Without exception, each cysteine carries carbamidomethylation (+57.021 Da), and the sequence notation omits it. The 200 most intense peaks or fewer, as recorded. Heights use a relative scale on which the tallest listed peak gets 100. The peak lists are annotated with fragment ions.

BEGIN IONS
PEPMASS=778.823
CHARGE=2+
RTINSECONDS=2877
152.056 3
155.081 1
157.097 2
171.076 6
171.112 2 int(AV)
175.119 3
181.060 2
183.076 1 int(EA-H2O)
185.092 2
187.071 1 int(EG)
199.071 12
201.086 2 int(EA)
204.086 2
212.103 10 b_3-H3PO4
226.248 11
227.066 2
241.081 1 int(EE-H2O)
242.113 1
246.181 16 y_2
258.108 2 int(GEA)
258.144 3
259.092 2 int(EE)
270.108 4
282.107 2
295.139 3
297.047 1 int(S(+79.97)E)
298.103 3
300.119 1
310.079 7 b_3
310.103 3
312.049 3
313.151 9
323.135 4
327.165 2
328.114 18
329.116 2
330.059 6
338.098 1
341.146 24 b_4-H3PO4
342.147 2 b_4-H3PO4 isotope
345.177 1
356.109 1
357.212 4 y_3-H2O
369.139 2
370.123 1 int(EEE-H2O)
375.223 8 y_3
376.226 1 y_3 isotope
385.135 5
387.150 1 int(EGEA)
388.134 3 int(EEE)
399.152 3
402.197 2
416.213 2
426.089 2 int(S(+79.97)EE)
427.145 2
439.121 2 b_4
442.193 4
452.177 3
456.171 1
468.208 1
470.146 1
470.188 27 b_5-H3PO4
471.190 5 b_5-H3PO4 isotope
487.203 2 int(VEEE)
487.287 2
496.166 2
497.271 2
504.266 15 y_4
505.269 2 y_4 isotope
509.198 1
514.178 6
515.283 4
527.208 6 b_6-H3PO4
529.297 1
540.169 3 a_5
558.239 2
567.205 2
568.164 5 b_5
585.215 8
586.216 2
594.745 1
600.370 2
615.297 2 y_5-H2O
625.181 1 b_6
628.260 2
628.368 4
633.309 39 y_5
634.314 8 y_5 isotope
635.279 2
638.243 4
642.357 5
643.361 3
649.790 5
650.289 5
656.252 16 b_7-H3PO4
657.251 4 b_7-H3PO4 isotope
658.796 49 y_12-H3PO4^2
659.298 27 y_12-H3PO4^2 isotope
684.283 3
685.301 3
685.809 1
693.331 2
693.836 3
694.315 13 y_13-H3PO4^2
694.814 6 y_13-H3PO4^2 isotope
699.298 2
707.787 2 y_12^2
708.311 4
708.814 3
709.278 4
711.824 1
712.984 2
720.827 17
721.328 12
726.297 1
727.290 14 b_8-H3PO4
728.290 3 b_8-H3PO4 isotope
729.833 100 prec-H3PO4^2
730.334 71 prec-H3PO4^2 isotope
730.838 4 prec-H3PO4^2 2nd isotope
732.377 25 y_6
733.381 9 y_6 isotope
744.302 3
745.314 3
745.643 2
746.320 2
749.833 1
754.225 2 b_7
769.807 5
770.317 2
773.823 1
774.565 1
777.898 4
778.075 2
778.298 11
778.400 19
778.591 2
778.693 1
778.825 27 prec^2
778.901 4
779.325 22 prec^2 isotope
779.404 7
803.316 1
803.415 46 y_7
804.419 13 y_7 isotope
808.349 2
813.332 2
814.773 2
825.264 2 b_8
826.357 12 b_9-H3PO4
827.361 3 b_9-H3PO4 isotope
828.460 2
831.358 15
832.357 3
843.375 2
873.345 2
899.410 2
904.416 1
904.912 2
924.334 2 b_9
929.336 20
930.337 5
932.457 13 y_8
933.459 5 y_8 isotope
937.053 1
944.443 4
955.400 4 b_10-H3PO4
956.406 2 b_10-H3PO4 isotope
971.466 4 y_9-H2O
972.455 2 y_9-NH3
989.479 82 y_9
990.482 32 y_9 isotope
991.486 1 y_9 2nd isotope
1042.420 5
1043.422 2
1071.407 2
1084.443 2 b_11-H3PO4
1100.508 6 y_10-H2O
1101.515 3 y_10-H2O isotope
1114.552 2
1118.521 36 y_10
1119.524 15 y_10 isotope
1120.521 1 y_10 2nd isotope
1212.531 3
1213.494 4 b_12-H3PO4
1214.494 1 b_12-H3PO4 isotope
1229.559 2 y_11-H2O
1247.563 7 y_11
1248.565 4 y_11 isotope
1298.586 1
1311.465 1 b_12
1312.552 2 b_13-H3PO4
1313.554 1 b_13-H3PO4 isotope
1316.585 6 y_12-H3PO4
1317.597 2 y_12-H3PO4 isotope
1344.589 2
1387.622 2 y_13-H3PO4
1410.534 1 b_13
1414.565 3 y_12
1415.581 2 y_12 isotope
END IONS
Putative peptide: AAS(+79.97)EEGEAVEEEVK
Assignment confidence: very high, 99%
Modified residues: phosphorylation on S3
Formula: C60H98N15O31P
Calculated monoisotopic mass: 1555.6291 Da
Share of listed intensity explained: 69%
Bond coverage: 12 of 13
Neutral mass: 1555.631 Da

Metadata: Organism(s): Arabidopsis thaliana. The sample: strain: Col-0; genotype: wild type; material: shoot; treatment: abscisic acid (ABA); dose: 50 µM; time: 90 min; extract: phosphopeptide enrichment (HAMMOC). Protease: trypsin. Tandem mass spectra were obtained on Q Exactive by means of HCD fragmentation.